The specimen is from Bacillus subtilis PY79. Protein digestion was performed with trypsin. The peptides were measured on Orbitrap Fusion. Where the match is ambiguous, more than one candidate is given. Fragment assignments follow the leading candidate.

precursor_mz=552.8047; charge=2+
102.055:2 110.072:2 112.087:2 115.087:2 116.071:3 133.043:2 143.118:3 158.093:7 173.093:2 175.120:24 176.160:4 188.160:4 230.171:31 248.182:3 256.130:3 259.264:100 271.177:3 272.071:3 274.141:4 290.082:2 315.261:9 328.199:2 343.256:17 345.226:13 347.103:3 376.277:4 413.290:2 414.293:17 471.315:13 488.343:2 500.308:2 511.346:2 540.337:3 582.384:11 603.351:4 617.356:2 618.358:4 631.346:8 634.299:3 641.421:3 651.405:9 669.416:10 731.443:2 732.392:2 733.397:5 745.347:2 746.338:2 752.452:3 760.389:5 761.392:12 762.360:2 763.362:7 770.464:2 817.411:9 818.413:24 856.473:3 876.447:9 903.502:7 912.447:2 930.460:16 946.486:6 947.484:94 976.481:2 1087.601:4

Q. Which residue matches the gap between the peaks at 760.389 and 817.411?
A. The difference is 57.022, which corresponds to glycine (G), residue mass 57.021.

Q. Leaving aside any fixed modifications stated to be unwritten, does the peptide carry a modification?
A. Yep: a TMT 6/10/11-plex tag on the N-terminus and carbamidomethylation on C3.

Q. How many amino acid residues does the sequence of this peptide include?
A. Peptide length = 7 residues.

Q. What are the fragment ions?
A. 102.06 -> imm(E) | 112.09 -> imm(R-NH3) | 133.04 -> imm(C(cam)) | 158.09 -> y1-NH3 | 175.12 -> y1 | 230.17 -> whole tag | 271.18 -> y2-NH3 | 315.26 -> a1 | 328.20 -> y3-NH3 | 343.26 -> b1 | 345.23 -> y3 | 347.10 -> int(C(cam)EG) | 471.32 -> b2 | 603.35 -> a3 | 631.35 -> b3 | 634.30 -> y5 | 732.39 -> a4 | 760.39 -> b4 | 762.36 -> y6 | 817.41 -> b5

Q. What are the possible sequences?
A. (tmt)-LQC(cam)EGLR
Estimated confidence: near certain, 99%
Next best: none

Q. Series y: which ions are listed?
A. y1, y3, y5 and y6.

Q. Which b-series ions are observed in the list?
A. b1, b2, b3, b4 and b5.

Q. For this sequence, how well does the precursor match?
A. Against the calculated m/z of 552.8053, the error is -1.1 ppm.

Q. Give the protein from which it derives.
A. Threonine--tRNA ligase 1 (thrS, P18255), residues 571 to 577.